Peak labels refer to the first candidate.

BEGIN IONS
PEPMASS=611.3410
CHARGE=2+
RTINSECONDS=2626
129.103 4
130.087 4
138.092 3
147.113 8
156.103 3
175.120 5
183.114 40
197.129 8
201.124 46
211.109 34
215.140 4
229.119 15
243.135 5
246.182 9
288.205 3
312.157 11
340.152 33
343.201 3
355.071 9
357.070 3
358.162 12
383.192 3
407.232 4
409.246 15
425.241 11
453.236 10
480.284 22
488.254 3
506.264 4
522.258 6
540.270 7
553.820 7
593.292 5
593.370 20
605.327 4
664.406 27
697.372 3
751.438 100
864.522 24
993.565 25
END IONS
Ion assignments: 129.103 y1-H2O, 130.087 y1-NH3, 147.113 y1, 201.124 a2, 211.109 b2-H2O, 215.140 internal EI-CO, 229.119 b2, 243.135 internal EI, 246.182 y2, 340.152 b3-H2O, 343.201 internal SALA, 358.162 b3, 409.246 y3, 453.236 b4-H2O, 480.284 y4, 540.270 b5-H2O, 593.370 y5, 664.406 y6, 751.438 y7, 864.522 y8, 993.565 y9
Suggested sequence: EVEISALAYVK (very strong)
Molecular formula: C56H92N12O18
Calculated mass: 1220.6653 Da
Mass error: +1.8 ppm
Intensity explained: 76%
Source protein: ER membrane protein complex subunit 9 (EMC9, Q9Y3B6)
Measured neutral mass: 1220.667 Da
Stretches of unproven order: E1-V2

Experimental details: The origin of the sample is Homo sapiens. Acquired with HCD fragmentation.